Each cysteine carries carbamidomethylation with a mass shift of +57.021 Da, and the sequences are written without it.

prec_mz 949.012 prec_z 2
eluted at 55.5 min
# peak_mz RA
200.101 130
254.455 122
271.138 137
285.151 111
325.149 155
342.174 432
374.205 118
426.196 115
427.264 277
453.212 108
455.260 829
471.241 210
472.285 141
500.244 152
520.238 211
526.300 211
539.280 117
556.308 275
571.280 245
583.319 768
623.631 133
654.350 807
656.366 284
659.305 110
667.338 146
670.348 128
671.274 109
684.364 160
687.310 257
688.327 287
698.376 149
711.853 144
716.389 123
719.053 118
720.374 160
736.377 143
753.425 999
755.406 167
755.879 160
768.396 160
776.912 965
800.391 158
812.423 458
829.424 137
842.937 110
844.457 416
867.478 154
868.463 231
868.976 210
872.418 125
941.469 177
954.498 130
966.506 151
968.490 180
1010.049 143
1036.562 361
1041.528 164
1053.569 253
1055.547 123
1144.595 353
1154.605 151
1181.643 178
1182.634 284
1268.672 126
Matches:
1. AQAALQAVNSVQSGNLALAA, 0.99
Theoretical neutral mass: 1896.0065 Da; Explained intensity: 44%; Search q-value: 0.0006; Protein match: Polypyrimidine tract-binding protein 1 (PTBP1, P26599); Peptide ends: one end was not made by the enzyme
Matched peaks: {"753.425": "b8", "455.260": "b5", "654.350": "b7", "583.319": "b6", "342.174": "b4", "844.457": "y9", "1036.562": "b11-NH3", "1144.595": "y12", "427.264": "a5", "1053.569": "b11", "1181.643": "b12", "325.149": "b4-NH3", "867.478": "b9", "698.376": "y8-H2O", "271.138": "b3", "200.101": "b2", "954.498": "b10", "1268.672": "b13", "716.389": "y8"}

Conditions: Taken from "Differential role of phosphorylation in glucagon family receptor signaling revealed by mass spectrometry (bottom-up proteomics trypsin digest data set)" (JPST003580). The sample was sourced from Homo sapiens. The sample: strain: FreeStyle 293-F; material: cells; treatment: biotinylated GCGR antagonist; dose: 1 µM; time: 10 min. Proteins were cut into peptides with trypsin.